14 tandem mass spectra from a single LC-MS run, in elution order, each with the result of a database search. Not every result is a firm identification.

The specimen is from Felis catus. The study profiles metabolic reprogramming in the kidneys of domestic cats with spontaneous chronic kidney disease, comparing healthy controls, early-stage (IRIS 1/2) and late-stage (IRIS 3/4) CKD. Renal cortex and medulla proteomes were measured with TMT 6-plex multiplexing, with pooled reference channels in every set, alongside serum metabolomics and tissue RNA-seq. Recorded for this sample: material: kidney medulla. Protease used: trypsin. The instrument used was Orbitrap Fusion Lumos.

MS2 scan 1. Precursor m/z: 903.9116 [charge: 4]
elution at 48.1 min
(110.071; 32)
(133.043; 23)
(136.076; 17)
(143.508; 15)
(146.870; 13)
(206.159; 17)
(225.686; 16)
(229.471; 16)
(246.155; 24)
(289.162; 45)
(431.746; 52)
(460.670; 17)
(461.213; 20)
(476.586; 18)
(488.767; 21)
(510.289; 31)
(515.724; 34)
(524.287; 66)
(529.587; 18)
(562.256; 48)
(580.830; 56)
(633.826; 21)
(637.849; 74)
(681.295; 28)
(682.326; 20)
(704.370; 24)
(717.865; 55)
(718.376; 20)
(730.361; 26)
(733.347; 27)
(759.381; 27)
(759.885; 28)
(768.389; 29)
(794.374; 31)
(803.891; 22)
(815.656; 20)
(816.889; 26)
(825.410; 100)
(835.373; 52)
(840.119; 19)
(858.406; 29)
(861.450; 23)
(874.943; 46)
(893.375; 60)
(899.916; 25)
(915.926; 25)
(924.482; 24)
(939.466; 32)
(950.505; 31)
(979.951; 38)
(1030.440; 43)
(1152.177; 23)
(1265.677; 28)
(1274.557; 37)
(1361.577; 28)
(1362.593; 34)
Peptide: (tmt)-K(tmt)C(cam)DGGAINC(cam)TNVQ(deam)VC(cam)DSPFHC(cam)TQEEAR, 0.85
Calculated monoisotopic mass: 3611.6267 Da
Precursor mass error: -2.6 ppm
Source protein: inorganic diphosphatase (PPA2, A0ABI7ZF46)
Neutral mass: 3611.617 Da
Residues whose order the peaks leave open: K1-D3, V14-D16, P18-F19, T22-E25, A26-R27
Labelled peaks:
- 246.16: y2
- 733.35: y6
- 893.38: y7
- 1030.44: y8
- 515.72: y8^2+
- 1274.56: y10
- 1361.58: y11
- 681.30: y11^2+
- 431.75: b3^2+
- 488.77: b5^2+
- 524.29: b6^2+
- 580.83: b7^2+
- 637.85: b8^2+
- 717.87: b9^2+
- 768.39: b10^2+
- 825.41: b11^2+
- 874.94: b12^2+
- 939.47: b13^2+
- 759.38: b10-H2O^2+
- 816.89: b11-NH3^2+
- 110.07: imm H
- 133.04: imm C(cam)
- 759.89: b10-H2O^2+ 13C

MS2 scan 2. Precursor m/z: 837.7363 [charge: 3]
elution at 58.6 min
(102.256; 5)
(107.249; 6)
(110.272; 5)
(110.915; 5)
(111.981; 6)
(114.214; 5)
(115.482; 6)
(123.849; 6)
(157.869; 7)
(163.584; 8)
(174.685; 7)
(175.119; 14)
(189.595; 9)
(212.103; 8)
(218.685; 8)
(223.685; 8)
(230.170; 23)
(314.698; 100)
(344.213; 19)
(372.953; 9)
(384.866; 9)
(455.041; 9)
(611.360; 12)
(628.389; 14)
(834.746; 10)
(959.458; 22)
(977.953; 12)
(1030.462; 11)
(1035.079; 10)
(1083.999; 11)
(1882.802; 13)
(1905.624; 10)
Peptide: (tmt)-NPDGSTTGPWC(cam)YTTDPTVRR via the M+1 peak, 0.90
Calculated monoisotopic mass: 2509.1859 Da
Source protein: Prothrombin (F2, A0ABI7XSQ2)
Neutral mass: 2510.187 Da (M+1 peak)
Residues whose order the peaks leave open: P2-D3, G4-G8, P9-D15, P16-R19
Labelled peaks:
- 175.12: y1
- 628.39: y5
- 314.70: y5^2+
- 977.95: y17^2+
- 1084.00: y19^2+
- 344.21: b1
- 959.46: b8
- 1882.80: b15
- 611.36: y5-NH3
- 230.17: whole tag

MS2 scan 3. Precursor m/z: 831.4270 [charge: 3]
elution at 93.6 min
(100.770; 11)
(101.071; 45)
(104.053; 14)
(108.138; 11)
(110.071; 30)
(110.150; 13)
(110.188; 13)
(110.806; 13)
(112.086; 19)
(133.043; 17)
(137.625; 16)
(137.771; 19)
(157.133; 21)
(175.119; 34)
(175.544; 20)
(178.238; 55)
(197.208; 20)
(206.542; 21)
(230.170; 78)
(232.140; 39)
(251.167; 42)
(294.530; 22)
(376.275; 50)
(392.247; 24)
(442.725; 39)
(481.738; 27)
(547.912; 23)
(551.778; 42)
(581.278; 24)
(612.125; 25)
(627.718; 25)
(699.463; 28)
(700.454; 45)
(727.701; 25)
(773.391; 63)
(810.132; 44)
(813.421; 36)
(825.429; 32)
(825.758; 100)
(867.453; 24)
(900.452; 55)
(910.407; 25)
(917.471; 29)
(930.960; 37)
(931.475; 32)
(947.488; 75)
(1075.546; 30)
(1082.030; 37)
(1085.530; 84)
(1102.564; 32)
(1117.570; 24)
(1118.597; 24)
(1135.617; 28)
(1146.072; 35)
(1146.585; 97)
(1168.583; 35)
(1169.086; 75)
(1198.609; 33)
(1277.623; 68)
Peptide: LAQYRSEVQAMLGQSAEELRGR, 0.99
Calculated monoisotopic mass: 2491.2602 Da
Precursor mass error: -0.4 ppm
Source protein: Apolipoprotein E (NOP53, A0ABI7Y5R7)
Neutral mass: 2491.259 Da
Residues whose order the peaks leave open: L1-R5, S6-V8, G13-Q14, S15-E18, L19-R20
Labelled peaks:
- 175.12: y1
- 232.14: y2
- 251.17: y4^2+
- 917.47: y8
- 1102.56: y10
- 551.78: y10^2+
- 773.39: y14^2+
- 930.96: y17^2+
- 947.49: b8
- 1075.55: b9
- 1146.59: b10
- 1277.62: b11
- 813.42: y7-NH3
- 900.45: y8-NH3
- 1085.53: y10-NH3
- 1198.61: y11-NH3
- 1082.03: y19-NH3^2+
- 1146.07: y20-NH3^2+
- 157.13: a2
- 1118.60: a10
- 825.43: p-H2O^3+
- 825.76: p-NH3^3+
- 101.07: imm Q
- 104.05: imm M
- 112.09: imm R-NH3

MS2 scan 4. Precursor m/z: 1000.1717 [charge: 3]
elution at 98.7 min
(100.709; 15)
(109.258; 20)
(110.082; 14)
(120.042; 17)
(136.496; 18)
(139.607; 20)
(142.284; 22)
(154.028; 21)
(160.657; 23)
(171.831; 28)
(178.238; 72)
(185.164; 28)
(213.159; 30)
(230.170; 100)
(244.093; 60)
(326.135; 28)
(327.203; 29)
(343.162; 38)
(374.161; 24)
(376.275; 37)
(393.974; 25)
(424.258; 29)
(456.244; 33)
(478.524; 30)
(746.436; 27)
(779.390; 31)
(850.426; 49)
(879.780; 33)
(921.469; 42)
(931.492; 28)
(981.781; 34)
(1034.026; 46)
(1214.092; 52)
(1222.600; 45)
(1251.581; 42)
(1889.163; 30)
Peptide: LVNEVTEFAK(tmt)GC(cam)VADQSAANC(cam)EK(tmt), 0.90
Calculated monoisotopic mass: 2997.4942 Da
Precursor mass error: -0.3 ppm
Source protein: Albumin (ALB, P49064)
Neutral mass: 2997.493 Da
Residues whose order the peaks leave open: L1-V2, T6-F8, A9-A14, D15-S17, N20-E22
Labelled peaks:
- 376.28: y1
- 779.39: y4
- 850.43: y5
- 921.47: y6
- 1251.58: y9
- 1034.03: y15^2+
- 1222.60: y18^2+
- 213.16: b2
- 327.20: b3
- 456.24: b4
- 1214.09: y18-NH3^2+
- 185.16: a2
- 343.16: VNE internal
- 230.17: whole tag

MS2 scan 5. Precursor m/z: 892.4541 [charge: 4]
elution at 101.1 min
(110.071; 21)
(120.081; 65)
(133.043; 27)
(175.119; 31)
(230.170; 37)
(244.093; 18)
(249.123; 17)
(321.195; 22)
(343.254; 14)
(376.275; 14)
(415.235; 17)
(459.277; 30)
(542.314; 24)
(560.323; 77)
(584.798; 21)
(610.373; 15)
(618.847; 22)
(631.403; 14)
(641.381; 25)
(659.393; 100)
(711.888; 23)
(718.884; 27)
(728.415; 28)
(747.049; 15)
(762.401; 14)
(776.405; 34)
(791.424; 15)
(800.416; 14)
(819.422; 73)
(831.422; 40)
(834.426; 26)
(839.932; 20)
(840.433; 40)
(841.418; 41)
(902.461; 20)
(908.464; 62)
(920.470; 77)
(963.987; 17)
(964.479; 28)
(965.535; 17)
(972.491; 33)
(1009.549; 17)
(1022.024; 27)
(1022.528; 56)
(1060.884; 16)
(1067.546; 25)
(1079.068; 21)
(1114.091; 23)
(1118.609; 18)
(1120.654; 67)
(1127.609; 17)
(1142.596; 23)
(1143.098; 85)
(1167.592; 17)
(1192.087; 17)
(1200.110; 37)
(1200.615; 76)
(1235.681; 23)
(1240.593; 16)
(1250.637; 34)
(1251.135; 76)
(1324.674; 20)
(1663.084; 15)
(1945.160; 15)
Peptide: (tmt)-TQTVC(cam)TFTN(deam)GALVQHQEWDGK(tmt)ESTITR, 0.99
Calculated monoisotopic mass: 3565.7877 Da
Precursor mass error: -0.1 ppm
Neutral mass: 3565.787 Da
Residues whose order the peaks leave open: T1-Q2, A11-L12, Q16-W18, G20-T26
Labelled peaks:
- 175.12: y1
- 1120.65: y8
- 1235.68: y9
- 839.93: y12^2+
- 908.46: y13^2+
- 972.49: y14^2+
- 1022.02: y15^2+
- 1114.09: y17^2+
- 1142.60: y18^2+
- 1200.11: y19^2+
- 800.42: y19^3+
- 1250.64: y20^2+
- 459.28: b2
- 560.32: b3
- 659.39: b4
- 819.42: b5
- 920.47: b6
- 1067.55: b7
- 831.42: y12-NH3^2+
- 963.99: y14-NH3^2+
- 542.31: b3-H2O
- 641.38: b4-H2O
- 902.46: b6-H2O
- 791.42: a5
- 244.09: N(deam)GA internal
- 249.12: TF internal
- 110.07: imm H
- 120.08: imm F
- 133.04: imm C(cam)
- 230.17: whole tag
- 840.43: y12^2+ 13C
- 1022.53: y15^2+ 13C
- 1200.62: y19^2+ 13C
- 1251.14: y20^2+ 13C

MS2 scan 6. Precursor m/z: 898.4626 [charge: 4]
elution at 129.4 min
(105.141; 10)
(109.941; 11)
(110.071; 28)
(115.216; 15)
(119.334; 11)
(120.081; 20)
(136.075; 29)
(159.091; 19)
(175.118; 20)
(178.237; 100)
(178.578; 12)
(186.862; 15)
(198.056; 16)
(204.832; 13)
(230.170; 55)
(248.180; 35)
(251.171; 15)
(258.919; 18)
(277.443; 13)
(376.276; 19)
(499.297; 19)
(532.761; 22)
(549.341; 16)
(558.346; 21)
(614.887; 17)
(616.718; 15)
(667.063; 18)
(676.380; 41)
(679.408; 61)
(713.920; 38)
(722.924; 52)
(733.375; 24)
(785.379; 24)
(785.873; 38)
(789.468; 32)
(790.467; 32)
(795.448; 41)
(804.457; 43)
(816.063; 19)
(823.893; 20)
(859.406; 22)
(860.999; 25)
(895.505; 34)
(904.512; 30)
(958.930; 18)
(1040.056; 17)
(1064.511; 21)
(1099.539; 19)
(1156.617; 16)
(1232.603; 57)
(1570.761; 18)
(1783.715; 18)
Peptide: (tmt)-AK(tmt)EVGATIESYISYC(cam)GGLPAPEHSDNPLR via the M+1 peak, 0.90
Calculated monoisotopic mass: 3588.8288 Da
Source protein: Saccharopine dehydrogenase (NAD(+), L-glutamate-forming) (AASS, A0ABI7W0N0)
Neutral mass: 3589.821 Da (M+1 peak)
Residues whose order the peaks leave open: A1-A6, Y14-L18, P19-A20, P21-D25, N26-L28
Labelled peaks:
- 175.12: y1
- 499.30: y4
- 1064.51: y9
- 532.76: y9^2+
- 1232.60: y11
- 859.41: y23^3+
- 558.35: b7^2+
- 614.89: b8^2+
- 679.41: b9^2+
- 722.92: b10^2+
- 804.46: b11^2+
- 861.00: b12^2+
- 904.51: b13^2+
- 549.34: b7-H2O^2+
- 713.92: b10-H2O^2+
- 795.45: b11-H2O^2+
- 895.51: b13-H2O^2+
- 110.07: imm H
- 136.08: imm Y
- 230.17: whole tag

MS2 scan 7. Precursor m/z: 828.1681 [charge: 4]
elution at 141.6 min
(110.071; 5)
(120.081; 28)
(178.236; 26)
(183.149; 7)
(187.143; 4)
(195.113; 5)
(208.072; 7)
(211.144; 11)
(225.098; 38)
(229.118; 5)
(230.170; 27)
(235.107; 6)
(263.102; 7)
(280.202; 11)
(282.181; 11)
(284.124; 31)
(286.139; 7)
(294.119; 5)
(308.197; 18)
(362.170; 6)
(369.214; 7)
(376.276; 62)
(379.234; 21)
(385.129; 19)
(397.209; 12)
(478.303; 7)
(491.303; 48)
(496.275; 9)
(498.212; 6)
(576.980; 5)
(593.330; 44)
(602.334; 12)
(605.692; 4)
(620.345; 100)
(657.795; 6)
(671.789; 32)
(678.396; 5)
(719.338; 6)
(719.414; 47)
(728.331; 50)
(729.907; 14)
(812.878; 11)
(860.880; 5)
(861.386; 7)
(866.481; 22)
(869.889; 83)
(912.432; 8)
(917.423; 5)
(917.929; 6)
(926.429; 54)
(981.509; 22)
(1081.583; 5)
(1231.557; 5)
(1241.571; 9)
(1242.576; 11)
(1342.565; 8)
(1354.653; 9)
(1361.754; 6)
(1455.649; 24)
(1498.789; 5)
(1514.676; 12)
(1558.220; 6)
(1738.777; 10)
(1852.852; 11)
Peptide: SHC(cam)ISEVERDELPADLPPLAVDFVEDK(tmt), 0.99
Calculated monoisotopic mass: 3308.6438 Da
Precursor mass error: -0.1 ppm
Source protein: Albumin (ALB, P49064)
Neutral mass: 3308.643 Da
Residues whose order the peaks leave open: S1-H2, S5-E11, P13-D15, P18-V21
Labelled peaks:
- 376.28: y1
- 491.30: y2
- 620.35: y3
- 719.41: y4
- 866.48: y5
- 981.51: y6
- 1361.75: y10
- 729.91: y11^2+
- 225.10: b2
- 385.13: b3
- 498.21: b4
- 1342.57: b11
- 671.79: b11^2+
- 1455.65: b12
- 728.33: b12^2+
- 1738.78: b15
- 869.89: b15^2+
- 926.43: b16^2+
- 602.33: y3-H2O
- 284.12: b5-H2O^2+
- 860.88: b15-H2O^2+
- 917.42: b16-H2O^2+
- 183.15: LP-CO internal
- 195.11: PP internal
- 211.14: LP internal
- 229.12: EV internal
- 235.11: DF-CO internal
- 263.10: DF internal
- 282.18: LPA internal
- 286.14: AVD internal
- 308.20: LPP internal
- 362.17: VDF internal
- 379.23: PPLA internal
- 397.21: LPAD internal
- 478.30: PPLAV internal
- 496.28: PLAVD internal
- 593.33: PPLAVD internal
- 110.07: imm H
- 120.08: imm F
- 230.17: whole tag
- 861.39: b15-H2O^2+ 13C
- 917.93: b16-H2O^2+ 13C

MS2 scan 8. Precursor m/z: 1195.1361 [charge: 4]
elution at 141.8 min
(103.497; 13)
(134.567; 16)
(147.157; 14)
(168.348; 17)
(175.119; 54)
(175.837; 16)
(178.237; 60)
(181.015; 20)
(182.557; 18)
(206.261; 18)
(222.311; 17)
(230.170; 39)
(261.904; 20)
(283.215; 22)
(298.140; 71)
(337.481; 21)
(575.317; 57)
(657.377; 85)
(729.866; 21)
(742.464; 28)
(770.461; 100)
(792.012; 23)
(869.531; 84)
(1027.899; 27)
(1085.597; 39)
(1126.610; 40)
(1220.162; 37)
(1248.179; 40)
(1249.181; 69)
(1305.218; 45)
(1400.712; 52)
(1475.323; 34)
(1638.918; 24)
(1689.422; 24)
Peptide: (tmt)-AQVEIVTDGEEPAEMIQVLGPK(tmt)PALK(tmt)EGNPEEDLTADR via the M+1 peak, 0.50; alternatively (tmt)-AQVEIVTDGEEPAEMIQVLGPK(tmt)PALK(tmt)EGN(deam)PEEDLTADR, 0.10
Neutral mass: 4776.515 Da (M+1 peak)
Labelled peaks for the leading candidate:
- 175.12: y1
- 575.32: y5
- 1248.18: y19^2+
- 657.38: b4
- 770.46: b5
- 869.53: b6
- 1085.60: b8
- 1400.71: b11
- 742.46: a5
- 298.14: EPA internal
- 230.17: whole tag

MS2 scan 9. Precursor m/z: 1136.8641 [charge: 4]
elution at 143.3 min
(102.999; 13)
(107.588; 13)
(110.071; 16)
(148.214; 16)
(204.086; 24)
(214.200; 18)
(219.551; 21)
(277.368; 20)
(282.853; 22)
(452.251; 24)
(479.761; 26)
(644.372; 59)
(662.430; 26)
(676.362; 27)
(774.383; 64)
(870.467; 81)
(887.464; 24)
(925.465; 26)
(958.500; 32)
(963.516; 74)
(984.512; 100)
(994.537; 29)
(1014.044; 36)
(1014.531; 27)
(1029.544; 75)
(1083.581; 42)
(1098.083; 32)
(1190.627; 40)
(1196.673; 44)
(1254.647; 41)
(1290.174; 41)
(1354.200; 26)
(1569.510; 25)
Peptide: (tmt)-AGTAN(deam)ELAAPTPK(tmt)EDTPAGQQAQLNLSTLLVNPEGPTLTR, 0.85
Calculated monoisotopic mass: 4543.4175 Da
Precursor mass error: +2.1 ppm
Source protein: Fatty acid synthase (FASN, A0ABI7YDG3)
Neutral mass: 4543.427 Da
Residues whose order the peaks leave open: A1-E6, P10-D15, P17-A18, G19-Q20, L24-L29, P33-E34, G35-R40
Labelled peaks:
- 644.37: y6
- 870.47: y8
- 984.51: y9
- 1083.58: y10
- 1196.67: y11
- 774.38: b6
- 887.46: b7
- 958.50: b8
- 1029.54: b9
- 963.52: b15^2+
- 1014.04: b16^2+
- 1098.08: b18^2+
- 1190.63: b20^2+
- 1254.65: b21^2+
- 1290.17: b22^2+
- 1354.20: b23^2+

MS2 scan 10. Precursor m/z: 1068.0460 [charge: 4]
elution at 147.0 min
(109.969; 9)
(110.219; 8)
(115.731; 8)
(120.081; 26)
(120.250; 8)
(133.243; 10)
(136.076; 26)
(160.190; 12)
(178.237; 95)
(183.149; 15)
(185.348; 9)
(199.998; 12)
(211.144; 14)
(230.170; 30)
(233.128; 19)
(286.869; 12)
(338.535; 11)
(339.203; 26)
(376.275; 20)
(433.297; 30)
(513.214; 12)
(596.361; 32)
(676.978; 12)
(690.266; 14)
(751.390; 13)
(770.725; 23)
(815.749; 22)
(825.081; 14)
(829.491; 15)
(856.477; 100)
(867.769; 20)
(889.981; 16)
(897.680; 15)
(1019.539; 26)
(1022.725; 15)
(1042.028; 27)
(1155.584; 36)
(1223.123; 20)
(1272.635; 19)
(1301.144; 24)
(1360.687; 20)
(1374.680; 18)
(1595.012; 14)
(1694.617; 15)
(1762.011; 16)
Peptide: (tmt)-DEDK(tmt)DRVGNVEYFGLGGYAGFPLQYYPYYGK(tmt) via the M+1 peak, 0.90
Calculated monoisotopic mass: 4267.1511 Da
Source protein: Sodium/potassium-transporting ATPase subunit beta (ATP1B1, A0ABI7W9M3)
Neutral mass: 4268.155 Da (M+1 peak)
Residues whose order the peaks leave open: D1-G14, L15-G17, P22-Y25, P27-Y28
Labelled peaks:
- 376.28: y1
- 433.30: y2
- 596.36: y3
- 856.48: y5
- 1019.54: y6
- 1042.03: b14^2+
- 1155.58: b17^2+
- 770.73: b17^3+
- 825.08: b18^3+
- 1272.64: b19^2+
- 1301.14: b20^2+
- 867.77: b20^3+
- 1374.68: b21^2+
- 183.15: PL-CO internal
- 211.14: PL internal
- 339.20: PLQ internal
- 120.08: imm F
- 136.08: imm Y
- 230.17: whole tag

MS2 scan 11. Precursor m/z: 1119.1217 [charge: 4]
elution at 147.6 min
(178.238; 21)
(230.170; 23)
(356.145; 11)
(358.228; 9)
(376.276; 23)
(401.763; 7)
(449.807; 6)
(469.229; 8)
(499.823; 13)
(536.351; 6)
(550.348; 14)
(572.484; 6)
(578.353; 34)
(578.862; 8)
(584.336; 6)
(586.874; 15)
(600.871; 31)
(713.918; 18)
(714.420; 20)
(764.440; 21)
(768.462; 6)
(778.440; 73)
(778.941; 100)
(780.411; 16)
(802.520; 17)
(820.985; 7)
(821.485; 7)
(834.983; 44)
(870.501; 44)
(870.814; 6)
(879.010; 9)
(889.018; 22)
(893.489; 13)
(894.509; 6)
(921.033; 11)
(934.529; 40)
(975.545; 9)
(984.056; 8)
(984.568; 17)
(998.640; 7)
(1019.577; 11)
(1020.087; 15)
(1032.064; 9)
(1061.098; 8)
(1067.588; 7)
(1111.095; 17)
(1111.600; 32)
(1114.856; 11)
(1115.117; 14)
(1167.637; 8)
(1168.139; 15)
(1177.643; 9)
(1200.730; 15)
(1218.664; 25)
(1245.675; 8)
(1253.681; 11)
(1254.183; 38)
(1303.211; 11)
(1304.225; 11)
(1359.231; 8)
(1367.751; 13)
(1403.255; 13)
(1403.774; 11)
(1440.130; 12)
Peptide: (tmt)-QSK(tmt)PVTTPEEIAQVATISANGDK(tmt)EIGNIISDAMK(tmt) via the M+1 peak, 0.85
Calculated monoisotopic mass: 4471.4655 Da
Source protein: 60 kDa heat shock protein, mitochondrial (A0ABI7YC12)
Neutral mass: 4472.458 Da (M+1 peak)
Residues whose order the peaks leave open: S2-K3, P4-V5, P8-E9, N20-D22, K23-I25, G26-I28, S30-D31, A32-M33
Labelled peaks:
- 376.28: y1
- 578.35: y3
- 780.41: y5
- 893.49: y6
- 1177.64: y9
- 889.02: y12^2+
- 1032.06: y15^2+
- 1067.59: y16^2+
- 1111.10: y17^2+
- 1167.64: y18^2+
- 1253.68: y20^2+
- 1303.21: y21^2+
- 358.23: b1
- 802.52: b3
- 401.76: b3^2+
- 998.64: b5
- 499.82: b5^2+
- 550.35: b6^2+
- 1200.73: b7
- 600.87: b7^2+
- 713.92: b9^2+
- 778.44: b10^2+
- 834.98: b11^2+
- 870.50: b12^2+
- 934.53: b13^2+
- 984.06: b14^2+
- 1019.58: b15^2+
- 975.55: b14-NH3^2+
- 1061.10: b16-H2O^2+
- 1254.18: b20-NH3^2+
- 356.15: PEE internal
- 469.23: PEEI internal
- 230.17: whole tag
- 714.42: b9^2+ 13C
- 778.94: b10^2+ 13C
- 1020.09: b15^2+ 13C
- 1111.60: y17^2+ 13C
- 1168.14: y18^2+ 13C

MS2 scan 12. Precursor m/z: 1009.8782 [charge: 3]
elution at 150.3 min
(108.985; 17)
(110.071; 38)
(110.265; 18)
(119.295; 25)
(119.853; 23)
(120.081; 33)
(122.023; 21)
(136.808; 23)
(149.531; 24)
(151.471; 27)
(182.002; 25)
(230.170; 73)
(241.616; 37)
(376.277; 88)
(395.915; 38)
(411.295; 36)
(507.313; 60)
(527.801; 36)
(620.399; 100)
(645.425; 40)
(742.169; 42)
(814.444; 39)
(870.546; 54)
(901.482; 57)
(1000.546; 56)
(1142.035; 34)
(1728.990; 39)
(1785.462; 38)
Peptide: (tmt)-IELNDSVNENSDTVGQIVHIIMK(tmt) via the M+1 peak, 0.85
Calculated monoisotopic mass: 3025.6160 Da
Source protein: RELT like 1 (RELL1, A0ABI7ZER6)
Neutral mass: 3026.613 Da (M+1 peak)
Residues whose order the peaks leave open: I1-D5, N8-V18, H19-I20
Labelled peaks:
- 376.28: y1
- 507.31: y2
- 620.40: y3
- 870.55: y5
- 814.44: b5
- 901.48: b6
- 1000.55: b7
- 110.07: imm H
- 230.17: whole tag

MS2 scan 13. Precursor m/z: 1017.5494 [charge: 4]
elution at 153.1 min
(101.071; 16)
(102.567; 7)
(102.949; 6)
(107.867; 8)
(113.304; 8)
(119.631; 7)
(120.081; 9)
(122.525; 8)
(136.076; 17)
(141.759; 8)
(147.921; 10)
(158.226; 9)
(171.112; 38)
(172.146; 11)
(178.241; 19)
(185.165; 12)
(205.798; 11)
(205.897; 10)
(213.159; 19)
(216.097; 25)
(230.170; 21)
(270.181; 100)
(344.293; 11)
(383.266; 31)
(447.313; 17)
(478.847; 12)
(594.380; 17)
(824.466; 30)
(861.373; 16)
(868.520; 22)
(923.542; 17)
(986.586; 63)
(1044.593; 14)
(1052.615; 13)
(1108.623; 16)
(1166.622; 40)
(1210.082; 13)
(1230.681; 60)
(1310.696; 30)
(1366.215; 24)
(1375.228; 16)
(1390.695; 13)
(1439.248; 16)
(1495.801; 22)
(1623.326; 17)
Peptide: GLVLVAFSQYLQQC(cam)PFEDHVK(tmt)LVNEVTEFAK(tmt), 0.90
Calculated monoisotopic mass: 4066.1644 Da
Precursor mass error: +1.0 ppm
Source protein: Albumin (ALB, P49064)
Neutral mass: 4066.168 Da
Residues whose order the peaks leave open: G1-L2, V5-Q13, P15-F16, E17-D18, H19-V20, K21-V23, N24-E25, T27-E28, A30-K31
Labelled peaks:
- 447.31: y2
- 594.38: y3
- 824.47: y5
- 923.54: y6
- 1166.62: y8
- 868.52: y11^2+
- 986.59: y13^2+
- 1108.62: y15^2+
- 1230.68: y17^2+
- 1310.70: y18^2+
- 171.11: b2
- 270.18: b3
- 383.27: b4
- 1366.22: y19-NH3^2+
- 185.17: LV-CO internal
- 213.16: LV internal
- 216.10: SQ internal
- 101.07: imm Q
- 120.08: imm F
- 136.08: imm Y
- 230.17: whole tag

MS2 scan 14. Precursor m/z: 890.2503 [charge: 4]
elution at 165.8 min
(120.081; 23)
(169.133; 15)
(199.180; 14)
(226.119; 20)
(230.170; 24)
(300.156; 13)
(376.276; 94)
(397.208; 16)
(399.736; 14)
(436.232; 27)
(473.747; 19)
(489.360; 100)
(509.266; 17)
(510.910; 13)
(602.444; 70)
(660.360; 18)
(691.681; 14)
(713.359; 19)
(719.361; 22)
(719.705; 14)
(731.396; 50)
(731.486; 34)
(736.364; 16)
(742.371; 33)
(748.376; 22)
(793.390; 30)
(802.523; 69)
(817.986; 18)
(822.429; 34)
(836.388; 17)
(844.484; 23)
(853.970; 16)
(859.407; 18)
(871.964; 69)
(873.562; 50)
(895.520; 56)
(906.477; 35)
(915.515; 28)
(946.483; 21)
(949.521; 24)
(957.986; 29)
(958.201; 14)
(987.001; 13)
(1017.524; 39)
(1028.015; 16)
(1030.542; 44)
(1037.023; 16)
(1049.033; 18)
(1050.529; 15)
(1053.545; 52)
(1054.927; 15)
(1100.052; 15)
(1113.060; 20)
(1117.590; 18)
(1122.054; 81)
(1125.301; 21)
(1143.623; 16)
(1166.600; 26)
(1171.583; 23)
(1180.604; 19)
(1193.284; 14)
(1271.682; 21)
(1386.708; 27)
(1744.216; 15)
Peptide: VLC(cam)ELADLQDK(tmt)EVGDGTTSVVIIAAELLK(tmt), 0.90
Calculated monoisotopic mass: 3556.9679 Da
Precursor mass error: +1.2 ppm
Source protein: T-complex protein 1 subunit alpha (TCP1, A0ABI7Z4U7)
Neutral mass: 3556.972 Da
Residues whose order the peaks leave open: V1-E12, G14-D15, G16-T17, T18-V20, V21-I23
Labelled peaks:
- 376.28: y1
- 489.36: y2
- 602.44: y3
- 731.49: y4
- 802.52: y5
- 873.56: y6
- 822.43: b12^2+
- 871.96: b13^2+
- 957.99: b15^2+
- 1037.02: b17^2+
- 1180.60: b20^2+
- 1028.02: b17-H2O^2+
- 1122.05: b19-H2O^2+
- 1171.58: b20-H2O^2+
- 300.16: LAD internal
- 230.17: whole tag